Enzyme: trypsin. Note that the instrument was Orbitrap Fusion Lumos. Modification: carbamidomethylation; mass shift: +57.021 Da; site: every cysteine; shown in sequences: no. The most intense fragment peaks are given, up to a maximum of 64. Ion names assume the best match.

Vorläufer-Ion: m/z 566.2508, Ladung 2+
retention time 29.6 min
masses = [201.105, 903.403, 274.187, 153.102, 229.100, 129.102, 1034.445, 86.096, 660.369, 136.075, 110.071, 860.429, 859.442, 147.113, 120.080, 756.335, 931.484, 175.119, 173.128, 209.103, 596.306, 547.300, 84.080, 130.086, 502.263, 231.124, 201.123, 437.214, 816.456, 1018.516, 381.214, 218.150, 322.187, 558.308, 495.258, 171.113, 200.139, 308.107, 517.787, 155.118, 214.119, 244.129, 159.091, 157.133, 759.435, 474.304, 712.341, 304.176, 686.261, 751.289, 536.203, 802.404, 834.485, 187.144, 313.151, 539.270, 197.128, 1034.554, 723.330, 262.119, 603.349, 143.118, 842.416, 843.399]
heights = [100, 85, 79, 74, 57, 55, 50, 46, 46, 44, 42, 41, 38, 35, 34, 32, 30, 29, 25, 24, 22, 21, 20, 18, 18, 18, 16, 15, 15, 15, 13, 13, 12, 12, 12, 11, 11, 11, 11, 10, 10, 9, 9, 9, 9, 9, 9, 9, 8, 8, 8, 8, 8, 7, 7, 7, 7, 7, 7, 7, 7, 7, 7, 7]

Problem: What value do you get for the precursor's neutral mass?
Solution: 1130.487 Da, found by subtracting 1.00728 from the m/z and multiplying the difference by 2.

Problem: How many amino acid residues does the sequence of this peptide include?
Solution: 9 residues long.

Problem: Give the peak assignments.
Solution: 147.113 (y1+ +K), 218.150 (y2+ +A), 381.214 (y3+ +Y), 495.258 (y4+ +N), 596.306 (y5+ +T), 756.335 (y6+ +C), 903.403 (y7+ +F), 1034.445 (y8+ +M), 229.100 (b2+ +PM), 536.203 (b4+ +FC), 751.289 (b6+ +TN), 129.102 (y1-H2O+), 130.086 (y1-NH3+), 200.139 (y2-H2O+), 201.123 (y2-NH3+), 201.105 (a2+), 84.080 (imm(K-NH3)), 120.080 (imm(F)), 136.075 (imm(Y))

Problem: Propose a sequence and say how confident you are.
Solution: PMFCTNYAK
Probability: 99%